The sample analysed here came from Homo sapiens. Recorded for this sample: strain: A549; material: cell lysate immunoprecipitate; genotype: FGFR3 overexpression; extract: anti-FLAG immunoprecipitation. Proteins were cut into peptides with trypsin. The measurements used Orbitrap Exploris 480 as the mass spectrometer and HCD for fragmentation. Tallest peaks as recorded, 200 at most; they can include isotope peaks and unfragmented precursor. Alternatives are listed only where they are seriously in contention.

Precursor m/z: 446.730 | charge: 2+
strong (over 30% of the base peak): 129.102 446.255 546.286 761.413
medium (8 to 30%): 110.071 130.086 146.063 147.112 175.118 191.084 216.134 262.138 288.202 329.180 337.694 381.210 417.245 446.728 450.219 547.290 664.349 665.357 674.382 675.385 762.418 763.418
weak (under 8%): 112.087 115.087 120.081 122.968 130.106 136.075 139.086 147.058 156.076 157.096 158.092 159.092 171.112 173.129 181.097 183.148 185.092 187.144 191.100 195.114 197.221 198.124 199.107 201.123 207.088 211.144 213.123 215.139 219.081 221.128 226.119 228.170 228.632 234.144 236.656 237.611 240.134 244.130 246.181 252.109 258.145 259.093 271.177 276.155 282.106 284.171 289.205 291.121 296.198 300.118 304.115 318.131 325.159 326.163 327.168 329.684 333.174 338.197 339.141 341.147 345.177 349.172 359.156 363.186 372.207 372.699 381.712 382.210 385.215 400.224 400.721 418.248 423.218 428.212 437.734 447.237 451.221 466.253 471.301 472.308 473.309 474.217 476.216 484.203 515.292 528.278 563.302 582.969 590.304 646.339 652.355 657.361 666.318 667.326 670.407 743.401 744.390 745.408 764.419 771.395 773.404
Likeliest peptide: MSKEELR
Confidence: firm
Chemical formula: C36H65N11O13S
Calculated monoisotopic mass: 891.4484 Da
Explained intensity: 44%
Backbone bonds with an ion: 6 of 6
Protein: 3'-5' exoribonuclease 1 (ERI1, Q8IV48)
Protein's organism: Homo sapiens
Measured neutral mass: 891.445 Da
Peak annotations: 761.41 [y6], 546.29 [y4], 674.38 [y5], 381.21 [y6(2+)], 288.20 [y2], 175.12 [y1], 762.42 [y6 13C], 191.08 [a2], 417.25 [y3], 337.69 [y5(2+)], 446.73 [precursor(2+)], 329.18 [y5-NH3(2+)], 216.13 [SK internal], 547.29 [y4 13C], 675.39 [y5 13C], 381.71 [y6(2+) 13C], 743.40 [y6-H2O], 744.39 [y6-NH3], 528.28 [y4-H2O], 219.08 [b2], 158.09 [y1-NH3], 258.15 [KE internal], 240.13 [KE-H2O internal], 198.12 [SK-H2O internal], 372.21 [y6-H2O(2+)], 372.70 [y6-NH3(2+)], 338.20 [y5(2+) 13C], 271.18 [y2-NH3], 289.21 [y2 13C], 474.22 [SKEE internal], 329.68 [y5-NH3(2+) 13C], 112.09 [imm(R-NH3)], 476.22 [b4], 418.25 [y3 13C], 345.18 [SKE internal], 657.36 [y5-NH3], 259.09 [EE internal]
Probable second peptide in the scan: KVTLSTDK (2+, m/z 446.26): 147.11 [y1], 228.17 [b2], 262.14 [y2], 363.19 [y3], 450.22 [y4], 563.30 [y5], 664.35 [y6], 745.41 [b7], 763.42 [y7]